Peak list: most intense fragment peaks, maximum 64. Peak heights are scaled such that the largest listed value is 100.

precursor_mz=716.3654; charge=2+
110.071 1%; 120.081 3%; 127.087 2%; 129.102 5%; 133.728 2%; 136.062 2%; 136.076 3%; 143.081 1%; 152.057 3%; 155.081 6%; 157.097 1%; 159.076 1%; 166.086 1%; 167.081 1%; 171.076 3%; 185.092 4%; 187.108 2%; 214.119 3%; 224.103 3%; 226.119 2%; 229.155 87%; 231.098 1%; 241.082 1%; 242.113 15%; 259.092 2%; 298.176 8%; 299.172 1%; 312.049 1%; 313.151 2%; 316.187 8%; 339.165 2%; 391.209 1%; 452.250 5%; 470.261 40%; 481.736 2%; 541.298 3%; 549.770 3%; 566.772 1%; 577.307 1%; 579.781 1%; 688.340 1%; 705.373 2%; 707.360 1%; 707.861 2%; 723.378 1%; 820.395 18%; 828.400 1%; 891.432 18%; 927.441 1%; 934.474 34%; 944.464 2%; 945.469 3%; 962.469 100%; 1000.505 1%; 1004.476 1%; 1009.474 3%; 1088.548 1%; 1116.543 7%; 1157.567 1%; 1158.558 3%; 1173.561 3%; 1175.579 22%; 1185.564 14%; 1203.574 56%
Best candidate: SFRVSQDAAPGSPL
Confidence: 0.99
Modified residues: none; Matched intensity: 90%; Bonds covered: 8 of 13; Observed mass: 1430.716 Da
Annotated peaks: 120.081 = imm. F; 127.087 = int. PG-CO; 143.081 = int. AA; 155.081 = int. PG; 157.097 = int. SP-CO; 167.081 = int. SP-H2O; 185.092 = int. SP; 187.108 = int. VS; 224.103 = int. PGS-H2O; 226.119 = int. APG; 229.155 = y(2); 242.113 = int. PGS; 298.176 = y(3)-H2O; 313.151 = int. APGS; 316.187 = y(3); 339.165 = int. PGSP; 391.209 = b(3); 452.250 = y(5)-H2O; 470.261 = y(5); 481.736 = b(9)^2; 541.298 = y(6); 549.770 = b(11)-H2O^2; 577.307 = b(5); 688.340 = b(6)-NH3; 705.373 = b(6); 707.360 = prec-H2O^2; 707.861 = prec-H2O^2+i; 820.395 = b(7); 891.432 = b(8); 934.474 = a(9); 944.464 = b(9)-H2O; 962.469 = b(9); 1088.548 = a(11); 1116.543 = b(11); 1175.579 = a(12); 1185.564 = b(12)-H2O; 1203.574 = b(12)

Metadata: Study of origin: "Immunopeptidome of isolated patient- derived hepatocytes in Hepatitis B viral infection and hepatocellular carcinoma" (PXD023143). The sample was prepared from Homo sapiens. Digestion: none; peptides measured without protease treatment. Setup: Orbitrap Fusion Lumos, HCD.